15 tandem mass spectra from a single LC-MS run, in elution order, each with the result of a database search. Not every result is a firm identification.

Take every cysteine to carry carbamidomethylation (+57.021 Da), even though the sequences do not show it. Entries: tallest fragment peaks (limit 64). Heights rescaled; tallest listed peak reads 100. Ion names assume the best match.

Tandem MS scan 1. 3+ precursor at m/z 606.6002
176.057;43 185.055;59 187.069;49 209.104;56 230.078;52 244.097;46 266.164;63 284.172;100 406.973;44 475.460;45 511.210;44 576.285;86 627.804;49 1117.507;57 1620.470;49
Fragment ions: y2 284.172 | y4 576.285 | y9 1117.507 | y10++ 627.804 | b2 230.078 | y2-H2O 266.164 | internal-HA 209.104
Rank 1: DNNGYHANENIYEHK, probable, 90%
Chemical formula: C77H108N24O28
Calculated monoisotopic mass: 1816.7765 Da
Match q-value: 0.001

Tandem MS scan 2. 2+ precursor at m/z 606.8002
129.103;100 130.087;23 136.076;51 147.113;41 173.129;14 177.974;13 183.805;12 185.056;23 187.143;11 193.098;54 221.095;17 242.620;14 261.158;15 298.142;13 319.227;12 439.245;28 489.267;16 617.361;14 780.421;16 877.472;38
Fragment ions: y1 147.113 | y2 261.158 | y4 489.267 | y5 617.361 | y6 780.421 | y7 877.472 | y7++ 439.245 | b2 221.095 | y1-H2O 129.103 | y1-NH3 130.087 | a2 193.098 | Imm-Y 136.076
Rank 1: GYDPYKDINK, confident, 99%
Chemical formula: C55H81N13O18
Calculated monoisotopic mass: 1211.5823 Da
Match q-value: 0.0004

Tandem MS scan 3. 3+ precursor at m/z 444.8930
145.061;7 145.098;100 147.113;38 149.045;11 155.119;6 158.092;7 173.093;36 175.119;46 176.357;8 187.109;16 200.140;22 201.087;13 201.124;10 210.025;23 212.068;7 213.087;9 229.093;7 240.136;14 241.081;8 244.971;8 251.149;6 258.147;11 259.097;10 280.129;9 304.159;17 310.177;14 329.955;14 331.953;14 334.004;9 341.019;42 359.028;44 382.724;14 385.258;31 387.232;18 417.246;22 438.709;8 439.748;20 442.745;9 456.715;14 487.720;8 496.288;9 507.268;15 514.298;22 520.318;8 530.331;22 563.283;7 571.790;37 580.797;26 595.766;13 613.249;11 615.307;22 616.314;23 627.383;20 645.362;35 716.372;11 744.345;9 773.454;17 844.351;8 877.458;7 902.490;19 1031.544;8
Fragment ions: y1 175.119 | y2 304.159 | y3 417.246 | y4 530.331 | y5 645.362 | y6 773.454 | y6++ 387.232 | y7 902.490 | y8 1031.544 | y9++ 580.797 | y10++ 616.314 | b2 173.093 | y1-NH3 158.092 | y7-H2O++ 442.745 | y8-H2O++ 507.268 | y9-H2O++ 571.790 | a2 145.098 | internal-AE 201.087 | internal-EK-H2O 240.136 | internal-EK 258.147
Rank 1: TAEEEKDILER, confident, 99%
Chemical formula: C55H93N15O23
Calculated monoisotopic mass: 1331.6569 Da
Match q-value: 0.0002

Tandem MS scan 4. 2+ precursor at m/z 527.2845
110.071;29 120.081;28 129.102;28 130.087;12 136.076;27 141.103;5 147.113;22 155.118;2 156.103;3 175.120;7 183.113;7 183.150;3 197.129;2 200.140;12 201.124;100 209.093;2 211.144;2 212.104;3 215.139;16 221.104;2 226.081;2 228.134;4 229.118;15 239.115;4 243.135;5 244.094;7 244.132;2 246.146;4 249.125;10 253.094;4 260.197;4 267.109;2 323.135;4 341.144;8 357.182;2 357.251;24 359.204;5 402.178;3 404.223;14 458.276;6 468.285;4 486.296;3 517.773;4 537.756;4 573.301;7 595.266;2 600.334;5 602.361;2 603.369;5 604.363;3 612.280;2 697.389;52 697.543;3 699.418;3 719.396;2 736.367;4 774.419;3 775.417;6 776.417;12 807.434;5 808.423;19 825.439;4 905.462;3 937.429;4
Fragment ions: y1 147.113 | y2 260.197 | y3 357.251 | y4 486.296 | y5 600.334 | y6 697.389 | y7 825.439 | b2 229.118 | b3 357.182 | y1-H2O 129.102 | y1-NH3 130.087 | y4-H2O 468.285 | y7-H2O 807.434 | y7-NH3 808.423 | y7-H2O++ 404.223 | a2 201.124 | internal-PL-CO 183.150 | internal-PL 211.144 | internal-PN 212.104 | internal-NE-H2O 226.081 | internal-NE 244.094 | internal-PNE-H2O 323.135 | internal-PNE 341.144
Rank 1: DIQPNEPLK, confident, 99%
Chemical formula: C46H76N12O16
Calculated monoisotopic mass: 1052.5502 Da
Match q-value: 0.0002

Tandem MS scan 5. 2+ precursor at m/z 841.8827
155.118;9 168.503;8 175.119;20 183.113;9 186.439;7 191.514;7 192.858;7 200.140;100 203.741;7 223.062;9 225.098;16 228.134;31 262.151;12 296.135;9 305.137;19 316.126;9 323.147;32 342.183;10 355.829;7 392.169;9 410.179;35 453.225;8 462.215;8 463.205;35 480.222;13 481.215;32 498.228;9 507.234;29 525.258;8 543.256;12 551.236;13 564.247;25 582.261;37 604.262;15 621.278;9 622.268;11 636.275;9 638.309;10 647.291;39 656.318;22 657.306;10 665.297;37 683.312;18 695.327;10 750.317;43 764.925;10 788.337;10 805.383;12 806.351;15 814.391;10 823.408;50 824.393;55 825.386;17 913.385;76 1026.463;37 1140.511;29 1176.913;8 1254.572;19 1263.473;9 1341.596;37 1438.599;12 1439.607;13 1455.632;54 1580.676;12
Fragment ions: y1 175.119 | y2 262.151 | y4 507.234 | y5 636.275 | y6 750.317 | y7 913.385 | y8 1026.463 | y9 1140.511 | y10 1254.572 | y11 1341.596 | y12 1455.632 | b2 228.134 | b3 342.183 | b5 543.256 | b6 657.306 | y12-NH3 1438.599 | a2 200.140 | internal-NSN 316.126 | y12-NH3 M+1 1439.607
Rank 1: NINSNNLYNENMSR, confident, 99%
Chemical formula: C67H107N23O26S
Calculated monoisotopic mass: 1681.7478 Da
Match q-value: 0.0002

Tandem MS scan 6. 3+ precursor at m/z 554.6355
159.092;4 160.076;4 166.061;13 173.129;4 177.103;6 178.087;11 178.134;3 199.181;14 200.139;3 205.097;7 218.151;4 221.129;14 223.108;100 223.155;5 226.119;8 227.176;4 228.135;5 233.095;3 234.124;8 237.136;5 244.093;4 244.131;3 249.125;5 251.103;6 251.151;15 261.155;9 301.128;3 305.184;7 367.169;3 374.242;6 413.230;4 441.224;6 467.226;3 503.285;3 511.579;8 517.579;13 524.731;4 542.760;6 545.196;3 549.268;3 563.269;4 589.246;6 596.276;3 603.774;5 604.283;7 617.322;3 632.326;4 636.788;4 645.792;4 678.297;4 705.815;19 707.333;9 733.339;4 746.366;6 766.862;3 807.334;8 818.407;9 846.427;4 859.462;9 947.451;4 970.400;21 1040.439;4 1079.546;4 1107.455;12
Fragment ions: y2 261.155 | y3 374.242 | y4 503.285 | y5 617.322 | y2-NH3 244.131 | y8-H2O++ 467.226 | y11-NH3++ 645.792
Rank 1: KIILNEGYNNEINK, possible, 40%; or IILNEGYNNEINKK, unlikely, 15%
Likely also present: SYGFVHYEDEESAK, 3+, precursor 554.24. Ions: y2 218.151 | b2 251.103 | y3 305.184 | y5 563.269 | y6 678.297 | y7 807.334 | y8 970.400 | y9 1107.455

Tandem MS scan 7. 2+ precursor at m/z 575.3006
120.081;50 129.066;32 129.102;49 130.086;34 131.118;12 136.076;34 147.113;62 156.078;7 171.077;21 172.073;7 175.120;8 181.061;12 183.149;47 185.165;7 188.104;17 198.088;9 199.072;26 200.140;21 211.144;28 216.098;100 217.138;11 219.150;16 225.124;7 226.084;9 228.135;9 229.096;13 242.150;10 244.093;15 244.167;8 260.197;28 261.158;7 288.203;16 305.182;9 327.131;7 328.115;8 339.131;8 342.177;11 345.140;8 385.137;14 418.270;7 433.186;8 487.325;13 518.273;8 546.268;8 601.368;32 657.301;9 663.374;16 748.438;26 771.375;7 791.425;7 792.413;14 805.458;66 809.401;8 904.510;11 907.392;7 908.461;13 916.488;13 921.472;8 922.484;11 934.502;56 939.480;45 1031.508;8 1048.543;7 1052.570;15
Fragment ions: y1 147.113 | y2 260.197 | y4 487.325 | y5 601.368 | y6 748.438 | y7 805.458 | y8 934.502 | y9 1048.543 | b2 216.098 | b3 345.140 | y1-H2O 129.102 | y1-NH3 130.086 | y8-H2O 916.488 | y9-NH3 1031.508 | b2-H2O 198.088 | b2-NH3 199.072 | b3-H2O 327.131 | b3-NH3 328.115 | b4-NH3 385.137 | a2 188.104 | internal-NI-CO 200.140 | internal-NE-H2O 226.084 | internal-NI 228.135 | internal-NE 244.093 | internal-NNI 342.177 | internal-GFNN 433.186 | Imm-F 120.081
Rank 1: TNEGFNNILK, confident, 99%
Chemical formula: C50H80N14O17
Calculated monoisotopic mass: 1148.5826 Da
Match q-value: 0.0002

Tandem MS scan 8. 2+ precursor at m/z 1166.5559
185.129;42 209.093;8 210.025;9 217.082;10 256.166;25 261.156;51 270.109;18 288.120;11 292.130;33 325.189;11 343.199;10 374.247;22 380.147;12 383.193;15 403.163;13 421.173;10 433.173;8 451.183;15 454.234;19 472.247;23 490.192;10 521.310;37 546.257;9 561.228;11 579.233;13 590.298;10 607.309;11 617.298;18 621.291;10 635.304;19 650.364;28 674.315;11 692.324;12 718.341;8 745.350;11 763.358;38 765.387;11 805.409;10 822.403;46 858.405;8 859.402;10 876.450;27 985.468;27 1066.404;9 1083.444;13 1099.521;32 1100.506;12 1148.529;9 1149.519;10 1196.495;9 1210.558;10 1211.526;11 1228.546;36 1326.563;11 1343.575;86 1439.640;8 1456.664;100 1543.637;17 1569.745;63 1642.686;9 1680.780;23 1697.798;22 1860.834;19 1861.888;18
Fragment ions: y2 261.156 | y3 374.247 | y4 521.310 | y6 765.387 | y7 822.403 | y8 985.468 | y9 1099.521 | y10 1228.546 | y11 1343.575 | y12 1456.664 | y13 1569.745 | y14 1697.798 | b2 185.129 | b3 256.166 | b4 343.199 | b5 472.247 | b6 635.304 | b7 763.358 | b8 876.450 | y10-H2O 1210.558 | y10-NH3 1211.526 | y11-NH3 1326.563 | y12-NH3 1439.640 | y14-NH3 1680.780 | b4-H2O 325.189 | b5-H2O 454.234 | b6-H2O 617.298 | b7-H2O 745.350 | a6 607.309 | internal-SE 217.082 | internal-ASE-H2O 270.109 | internal-ASE 288.120 | internal-YQ 292.130 | internal-SEY 380.147 | internal-EYQ-H2O 403.163 | internal-EYQ 421.173 | internal-ASEY 451.183
Rank 1: ALASEYQILDENYGDEFINK, confident, 99%
Chemical formula: C104H154N24O37
Calculated monoisotopic mass: 2331.0907 Da
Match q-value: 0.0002

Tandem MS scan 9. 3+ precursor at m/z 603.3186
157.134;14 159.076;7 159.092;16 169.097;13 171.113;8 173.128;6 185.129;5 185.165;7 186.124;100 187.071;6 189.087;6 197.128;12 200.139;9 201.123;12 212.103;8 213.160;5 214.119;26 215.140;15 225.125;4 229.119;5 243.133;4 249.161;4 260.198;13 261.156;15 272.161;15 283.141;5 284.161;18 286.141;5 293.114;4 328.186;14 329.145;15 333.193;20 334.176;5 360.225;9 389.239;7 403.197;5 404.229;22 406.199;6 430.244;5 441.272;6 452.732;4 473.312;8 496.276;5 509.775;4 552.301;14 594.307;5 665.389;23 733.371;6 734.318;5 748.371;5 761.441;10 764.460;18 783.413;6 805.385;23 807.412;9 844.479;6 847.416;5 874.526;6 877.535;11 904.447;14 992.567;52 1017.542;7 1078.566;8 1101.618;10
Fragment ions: y2 261.156 | y3 360.225 | y4 473.312 | y7 844.479 | y13++ 783.413 | b2 243.133 | b2-H2O 225.125 | b6-H2O 734.318 | a2 215.140
Rank 1: ELNEEHIVEEILVNK, probable, 90%
Chemical formula: C79H130N20O28
Calculated monoisotopic mass: 1806.9363 Da
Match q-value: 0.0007
Likely also present: NVDLVLYELK, 2+, precursor 603.34. Ions: b2 214.119 | y2 260.198 | b3 329.145 | y3 389.239 | y4 552.301 | y5 665.389 | y6 764.460 | y7 877.535 | y8 992.567

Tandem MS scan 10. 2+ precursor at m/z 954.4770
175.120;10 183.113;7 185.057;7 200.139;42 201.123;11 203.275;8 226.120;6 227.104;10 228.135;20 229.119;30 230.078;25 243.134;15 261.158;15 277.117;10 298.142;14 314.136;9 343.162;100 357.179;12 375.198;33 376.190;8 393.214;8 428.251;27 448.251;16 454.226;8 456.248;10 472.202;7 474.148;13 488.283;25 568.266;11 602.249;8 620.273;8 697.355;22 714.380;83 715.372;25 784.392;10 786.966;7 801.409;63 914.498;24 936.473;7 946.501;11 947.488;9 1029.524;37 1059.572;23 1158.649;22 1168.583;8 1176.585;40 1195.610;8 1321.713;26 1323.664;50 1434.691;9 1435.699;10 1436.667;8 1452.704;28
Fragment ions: y2 261.158 | y3 375.198 | y4 488.283 | y6 714.380 | y7 801.409 | y8 914.498 | y9 1029.524 | y10 1176.585 | y11 1323.664 | y12 1452.704 | b2 229.119 | b3 343.162 | b4 456.248 | y6-NH3 697.355 | y7-NH3 784.392 | y12-H2O 1434.691 | b5-NH3 568.266 | a2 201.123 | a4 428.251 | internal-NI-CO 200.139 | internal-PE 227.104 | internal-NI 228.135 | internal-DN 230.078 | internal-IE 243.134 | internal-EF 277.117 | internal-SPE 314.136 | internal-NIE 357.179 | internal-FDI 376.190 | internal-DNIE 472.202 | y12-H2O M+1 1435.699
Rank 1: LDNIEFFDISPELNNK, confident, 99%
Chemical formula: C86H130N20O29
Calculated monoisotopic mass: 1906.9313 Da
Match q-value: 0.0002

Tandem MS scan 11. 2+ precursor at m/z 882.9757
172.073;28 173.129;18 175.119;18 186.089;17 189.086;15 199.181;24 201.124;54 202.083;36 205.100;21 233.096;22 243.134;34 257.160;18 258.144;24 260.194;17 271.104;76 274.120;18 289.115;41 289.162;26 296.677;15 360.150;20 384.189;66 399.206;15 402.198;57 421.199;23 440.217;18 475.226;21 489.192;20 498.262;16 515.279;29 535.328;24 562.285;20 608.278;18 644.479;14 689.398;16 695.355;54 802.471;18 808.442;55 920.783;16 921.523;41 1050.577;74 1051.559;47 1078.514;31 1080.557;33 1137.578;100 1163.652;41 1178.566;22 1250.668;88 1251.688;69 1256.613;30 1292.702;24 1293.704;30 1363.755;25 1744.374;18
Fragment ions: y2 260.194 | y7 802.471 | y9 1080.557 | y10 1137.578 | y11 1250.668 | y12 1363.755 | b2 202.083 | b3 289.115 | b4 402.198 | b5 515.279 | b3-H2O 271.104 | b4-H2O 384.189 | b5-NH3 498.262
Rank 1: SNSLILGYDISNDILK, confident, 99%
Chemical formula: C78H129N19O27
Calculated monoisotopic mass: 1763.9305 Da
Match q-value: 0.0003
Likely also present: ISSGQEIELICFLQK, 2+, precursor 882.97. Ions: b2 201.124 | y4 535.328 | y5 695.355 | y6 808.442 | y7 921.523 | y9 1163.652 | y10 1292.702

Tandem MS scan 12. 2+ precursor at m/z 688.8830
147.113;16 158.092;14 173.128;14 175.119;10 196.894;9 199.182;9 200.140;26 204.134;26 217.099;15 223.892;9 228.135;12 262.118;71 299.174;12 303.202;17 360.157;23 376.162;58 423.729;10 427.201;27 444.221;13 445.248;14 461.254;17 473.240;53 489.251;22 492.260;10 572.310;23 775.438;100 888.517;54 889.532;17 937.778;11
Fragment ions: y1 147.113 | y2 204.134 | y3 303.202 | y7 775.438 | y8 888.517 | b2 262.118 | b3 376.162 | b4 489.251 | a4 461.254 | internal-NI-CO 200.140 | internal-NI 228.135 | internal-PDF 360.157 | internal-IPDF 473.240 | internal-PDFLV 572.310
Rank 1: FNNIIPDFLVGK, confident, 99%
Chemical formula: C66H101N15O17
Calculated monoisotopic mass: 1375.7500 Da
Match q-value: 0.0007

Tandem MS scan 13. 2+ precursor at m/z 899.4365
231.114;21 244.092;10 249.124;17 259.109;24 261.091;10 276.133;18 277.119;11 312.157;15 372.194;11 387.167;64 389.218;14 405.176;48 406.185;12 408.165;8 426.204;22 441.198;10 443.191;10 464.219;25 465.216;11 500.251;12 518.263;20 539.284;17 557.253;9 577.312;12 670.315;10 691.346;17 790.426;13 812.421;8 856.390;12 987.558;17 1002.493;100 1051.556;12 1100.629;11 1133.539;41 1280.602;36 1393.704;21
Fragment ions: y4 464.219 | y5 577.312 | y6 691.346 | y7 790.426 | y9 1002.493 | y10 1133.539 | y11 1280.602 | y12 1393.704 | b2 277.119 | b3 405.176 | b4 518.263 | b2-H2O 259.109 | b3-H2O 387.167 | b4-H2O 500.251 | a2 249.124 | internal-FQ 276.133 | internal-PDV 312.157 | internal-FQL 389.218 | internal-PDVNI 539.284
Rank 1: EFQLFMPDVNIMADK, confident, 99%
Chemical formula: C81H124N18O24S2
Calculated monoisotopic mass: 1796.8477 Da
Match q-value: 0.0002

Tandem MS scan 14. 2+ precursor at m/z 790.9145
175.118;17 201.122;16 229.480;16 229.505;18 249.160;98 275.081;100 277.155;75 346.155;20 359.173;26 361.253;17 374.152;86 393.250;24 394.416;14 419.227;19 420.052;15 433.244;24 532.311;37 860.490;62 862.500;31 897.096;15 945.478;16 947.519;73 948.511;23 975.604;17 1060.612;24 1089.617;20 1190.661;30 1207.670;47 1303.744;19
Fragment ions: y7 860.490 | y8 947.519 | y9 1060.612 | y10 1207.670 | b2 275.081 | b3 374.152 | y10-NH3 1190.661 | a3 346.155 | internal-LS 201.122 | internal-PFN 359.173
Rank 1: CNVFLSPFNILEK, probable, 90%
Chemical formula: C73H113N17O20S
Calculated monoisotopic mass: 1579.8069 Da
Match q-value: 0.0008

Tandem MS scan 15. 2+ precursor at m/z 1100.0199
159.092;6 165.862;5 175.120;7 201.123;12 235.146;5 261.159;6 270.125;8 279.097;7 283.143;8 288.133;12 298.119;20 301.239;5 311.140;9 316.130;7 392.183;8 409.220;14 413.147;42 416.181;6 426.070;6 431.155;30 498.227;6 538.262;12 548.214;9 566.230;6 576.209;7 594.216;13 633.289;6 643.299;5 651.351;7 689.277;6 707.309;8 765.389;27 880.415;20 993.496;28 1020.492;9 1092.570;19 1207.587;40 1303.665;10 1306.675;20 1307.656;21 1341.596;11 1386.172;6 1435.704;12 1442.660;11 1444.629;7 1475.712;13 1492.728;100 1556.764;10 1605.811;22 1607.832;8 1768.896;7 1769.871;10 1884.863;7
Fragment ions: y1 175.120 | y3 409.220 | y4 538.262 | y5 651.351 | y6 765.389 | y7 880.415 | y8 993.496 | y9 1092.570 | y10 1207.587 | y11 1306.675 | y12 1435.704 | y13 1492.728 | y14 1605.811 | y15 1768.896 | b2 316.130 | b3 431.155 | b4 594.216 | b5 707.309 | y13-NH3 1475.712 | b2-H2O 298.119 | b3-H2O 413.147 | b4-H2O 576.209 | a2 288.133 | internal-DY 279.097 | internal-DYI 392.183 | Imm-W 159.092
Rank 1: EWDYIGEVDVIDNLESFR, confident, 99%
Chemical formula: C99H143N23O34
Calculated monoisotopic mass: 2198.0168 Da
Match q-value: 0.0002

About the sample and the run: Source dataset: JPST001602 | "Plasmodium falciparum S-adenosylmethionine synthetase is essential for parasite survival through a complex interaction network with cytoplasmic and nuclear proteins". Conditions of this sample: organism: Plasmodium falciparum; strain: NF54; extract: streptavidin pull-down of biotinylated proteins; method: nanoLC-MS/MS Orbitrap Exploris 480 DDA positive mode. The digest was prepared with trypsin. Fragmentation was done with HCD.